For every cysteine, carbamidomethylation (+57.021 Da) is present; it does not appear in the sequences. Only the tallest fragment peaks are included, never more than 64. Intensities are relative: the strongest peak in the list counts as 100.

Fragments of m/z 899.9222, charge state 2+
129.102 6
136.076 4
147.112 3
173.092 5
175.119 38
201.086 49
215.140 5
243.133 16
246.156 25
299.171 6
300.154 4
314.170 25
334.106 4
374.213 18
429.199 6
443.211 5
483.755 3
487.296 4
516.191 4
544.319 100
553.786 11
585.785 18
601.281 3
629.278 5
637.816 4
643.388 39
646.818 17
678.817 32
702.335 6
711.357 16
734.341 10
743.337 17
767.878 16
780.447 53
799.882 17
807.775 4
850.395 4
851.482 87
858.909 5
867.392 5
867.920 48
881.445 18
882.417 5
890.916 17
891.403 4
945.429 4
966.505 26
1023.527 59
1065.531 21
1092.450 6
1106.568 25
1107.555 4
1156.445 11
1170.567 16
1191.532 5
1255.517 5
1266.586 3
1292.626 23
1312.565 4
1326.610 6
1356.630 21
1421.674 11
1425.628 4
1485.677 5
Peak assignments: 175.119: y1 +R, 246.156: y2 +A, 374.213: y3 +Q, 487.296: y4 +L, 544.319: y5 +G, 643.388: y6 +V, 780.447: y7 +H, 851.482: y8 +A, 966.505: y9 +D, 483.755: y9²⁺, 1023.527: y10 +G, 1170.567: y11 +M(ox), 585.785: y11²⁺, 1356.630: y13 +GE, 678.817: y13²⁺, 1485.677: y14 +E, 743.337: y14²⁺, 799.882: y15²⁺ +L, 201.086: b2 +AE, 314.170: b3 +L, 443.211: b4 +E, 629.278: b6 +GE, 1156.445: b11, 1255.517: b12 +V, 1425.628: b14 +GL, 1106.568: y11-CH4SO, 553.786: y11-CH4SO²⁺, 1292.626: y13-CH4SO, 646.818: y13-CH4SO²⁺, 1421.674: y14-CH4SO, 734.341: y14-H2O²⁺, 767.878: y15-CH4SO²⁺, 1092.450: b11-CH4SO, 1191.532: b12-CH4SO, 173.092: a2, 601.281: a6, 867.920: p-CH4SO²⁺, 890.916: p-H2O²⁺, 891.403: p-NH3²⁺, 215.140: internal-EL-CO, 243.133: internal-EL, 299.171: internal-GLQ, 300.154: internal-LEG, 334.106: internal-GEM(ox), 429.199: internal-ELEG
ID: AELEGEM(ox)GDAHVGLQAR
Assignment confidence: 0.99
Precursor mass error: -1.0 ppm | Explained intensity: 88% | Bond coverage: 14 of 16 | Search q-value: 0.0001

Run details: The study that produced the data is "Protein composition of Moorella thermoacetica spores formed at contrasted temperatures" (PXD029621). Sample origin: Moorella thermoacetica ATCC 39073. Spores lysed by bead beating, proteins given a short SDS-PAGE migration and in-gel trypsin digestion; nanoLC C18 75-min gradient on a Q Exactive Plus, data-dependent HCD, label-free spectral counting. Proteins were cut into peptides with trypsin. Acquisition: HCD on Exactive Plus.